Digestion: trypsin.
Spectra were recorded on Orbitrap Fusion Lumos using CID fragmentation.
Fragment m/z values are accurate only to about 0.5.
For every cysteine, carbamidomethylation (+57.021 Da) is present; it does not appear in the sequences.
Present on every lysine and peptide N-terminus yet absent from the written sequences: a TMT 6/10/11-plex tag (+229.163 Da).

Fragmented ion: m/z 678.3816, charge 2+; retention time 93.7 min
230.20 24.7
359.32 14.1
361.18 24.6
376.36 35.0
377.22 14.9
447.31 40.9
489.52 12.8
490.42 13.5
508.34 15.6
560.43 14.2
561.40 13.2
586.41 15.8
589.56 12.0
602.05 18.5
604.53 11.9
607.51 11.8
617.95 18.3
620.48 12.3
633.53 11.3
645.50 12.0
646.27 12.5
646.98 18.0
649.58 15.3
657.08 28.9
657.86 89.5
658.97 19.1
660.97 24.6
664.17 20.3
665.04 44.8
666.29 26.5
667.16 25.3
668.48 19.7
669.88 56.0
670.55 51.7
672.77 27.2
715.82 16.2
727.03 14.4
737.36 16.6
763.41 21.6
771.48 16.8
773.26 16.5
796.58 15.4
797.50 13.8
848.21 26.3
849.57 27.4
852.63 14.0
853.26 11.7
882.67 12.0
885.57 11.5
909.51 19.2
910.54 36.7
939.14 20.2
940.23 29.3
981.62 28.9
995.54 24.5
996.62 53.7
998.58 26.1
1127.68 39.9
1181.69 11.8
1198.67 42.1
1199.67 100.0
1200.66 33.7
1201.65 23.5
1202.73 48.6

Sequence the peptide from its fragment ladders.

The neutral mass is 1354.749 Da for the 2+ precursor at m/z 678.3816.

y ladder (C-terminus first), start = water + proton (19.018):
y1 376.36: +357.34 = K(+229.16)
y2 447.31: +70.95 = A
y3 560.43: +113.12 = L/I
y? 995.54: +435.11 = a gap of unknown composition
Spacing between the final y ion and MH+: 360.22 = M with the terminal +229.16

Take a proton (1.007) as the start and read the b series from the N-terminus:
b1 361.18: +360.17 = M with the terminal +229.16
b2 508.34: +147.16 = F
b3 668.48: +160.14 = C(+57.02)
b5 909.51: +241.03 = a gap, perhaps L/I + Q
Final b -> MH+ less water: 428.24 = a gap, perhaps A + K(+229.16)

Across the two ladders, b 668.48 to the complement of y 560.43: 127.85 = Q

The peptide in the match is MFCQLAK, at 1354.751 Da by calculation. Note that the steps do not separate L from I.

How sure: fairly confident, 95%
Marked peaks: 447.31: y(2)+, 376.36: y(1)+, 361.18: b(1)+, 995.54: y(6)+, 668.48: b(3)+, 909.51: b(5)+, 508.34: b(2)+, 560.43: y(3)+, 359.32: y(1)-NH3+